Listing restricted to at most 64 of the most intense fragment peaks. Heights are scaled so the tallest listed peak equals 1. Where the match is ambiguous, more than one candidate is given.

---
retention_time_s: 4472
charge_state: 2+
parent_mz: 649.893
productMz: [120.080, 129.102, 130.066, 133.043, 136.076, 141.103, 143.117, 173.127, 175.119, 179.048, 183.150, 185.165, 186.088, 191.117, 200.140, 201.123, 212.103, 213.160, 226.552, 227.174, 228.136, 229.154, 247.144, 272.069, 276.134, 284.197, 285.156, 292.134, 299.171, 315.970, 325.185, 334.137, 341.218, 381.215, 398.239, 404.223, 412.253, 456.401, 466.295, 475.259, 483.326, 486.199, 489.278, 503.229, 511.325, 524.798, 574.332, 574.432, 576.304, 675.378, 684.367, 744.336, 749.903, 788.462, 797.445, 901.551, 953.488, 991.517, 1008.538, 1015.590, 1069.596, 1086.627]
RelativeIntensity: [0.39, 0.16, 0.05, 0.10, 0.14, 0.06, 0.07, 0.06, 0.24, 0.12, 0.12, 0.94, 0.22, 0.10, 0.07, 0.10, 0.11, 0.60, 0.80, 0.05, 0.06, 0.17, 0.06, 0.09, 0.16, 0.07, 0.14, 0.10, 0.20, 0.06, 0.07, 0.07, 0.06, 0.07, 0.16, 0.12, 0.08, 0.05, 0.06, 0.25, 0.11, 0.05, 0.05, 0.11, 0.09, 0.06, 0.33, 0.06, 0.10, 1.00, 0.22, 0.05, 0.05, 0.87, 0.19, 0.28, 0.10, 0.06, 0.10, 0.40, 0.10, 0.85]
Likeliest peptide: LVANLLTVAGATR [70%]; alternatively LVANLITVAGATR [25%]
Precursor neutral mass: 1297.771 Da
Annotation (top candidate):
m/z 173.127: internal TV-CO
m/z 175.119: y(1)
m/z 185.165: a(2)
m/z 186.088: internal AN
m/z 200.140: internal NL-CO
m/z 201.123: internal TV
m/z 213.160: b(2)
m/z 227.174: internal LL
m/z 228.136: internal NL
m/z 284.197: b(3)
m/z 285.156: internal VAN
m/z 299.171: internal ANL
m/z 341.218: internal NLL
m/z 381.215: b(4)-NH3
m/z 398.239: b(4)
m/z 404.223: y(4)
m/z 412.253: internal ANLL
m/z 475.259: y(5)
m/z 483.326: a(5)
m/z 511.325: b(5)
m/z 574.332: y(6)
m/z 675.378: y(7)
m/z 788.462: y(8)
m/z 901.551: y(9)
m/z 1015.590: y(10)
m/z 1069.596: y(11)-NH3
m/z 1086.627: y(11)

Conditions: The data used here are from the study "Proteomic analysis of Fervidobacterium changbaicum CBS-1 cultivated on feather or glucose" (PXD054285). Origin (species): Fervidobacterium changbaicum. Sample conditions: strain: CBS-1; genome: CP026721. Digestion: trypsin. The instrument used was Orbitrap Exploris 480.